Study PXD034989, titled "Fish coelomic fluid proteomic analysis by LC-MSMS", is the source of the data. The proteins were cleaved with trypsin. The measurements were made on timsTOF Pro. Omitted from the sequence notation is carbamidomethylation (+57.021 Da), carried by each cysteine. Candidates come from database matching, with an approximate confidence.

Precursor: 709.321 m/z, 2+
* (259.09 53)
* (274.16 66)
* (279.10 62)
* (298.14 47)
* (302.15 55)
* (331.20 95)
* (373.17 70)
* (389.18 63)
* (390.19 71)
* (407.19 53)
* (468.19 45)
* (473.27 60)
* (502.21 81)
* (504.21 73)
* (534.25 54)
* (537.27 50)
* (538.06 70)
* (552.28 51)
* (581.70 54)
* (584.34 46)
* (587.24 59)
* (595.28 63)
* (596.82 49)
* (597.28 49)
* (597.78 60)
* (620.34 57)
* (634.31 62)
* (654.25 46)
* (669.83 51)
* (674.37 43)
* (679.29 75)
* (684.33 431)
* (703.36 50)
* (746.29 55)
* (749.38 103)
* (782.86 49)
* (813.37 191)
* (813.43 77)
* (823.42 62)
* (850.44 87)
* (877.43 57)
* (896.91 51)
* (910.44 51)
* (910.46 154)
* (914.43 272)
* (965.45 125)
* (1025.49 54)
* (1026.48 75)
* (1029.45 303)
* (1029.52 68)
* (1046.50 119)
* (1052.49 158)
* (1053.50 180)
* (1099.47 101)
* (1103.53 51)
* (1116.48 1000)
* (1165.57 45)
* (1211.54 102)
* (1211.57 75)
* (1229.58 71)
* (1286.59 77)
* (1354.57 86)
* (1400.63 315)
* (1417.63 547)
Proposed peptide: MGISDTEFM[+15.9949]TAAK
Certainty: 99%
Other possibilities: -
Modifications: oxidation on M9
Molecular formula: C59H96N14O22S2
Calculated mass: 1416.6265 Da
Bond coverage: 8 of 12
Annotation:
ion	m/z
y10+	1116.48
prec+	1417.63
y6+	684.33
y9+	1029.45
y8+	914.43
y7+	813.37
y10-CH4SO+ iso1	1053.50
y10-CH4SO+	1052.49
y9-CH4SO+	965.45
y7-CH4SO+	749.38
y10-NH3+	1099.47
y12+	1286.59
y11-H2O+	1211.57
b5+	504.21
y11+	1229.58
a3+	274.16
b4+	389.18
y5-CH4SO+	473.27
b6-H2O+	587.24
y6-CH4SO+	620.34
b3+	302.15
y7++	407.19
y5+	537.27
y11-CH4SO+	1165.57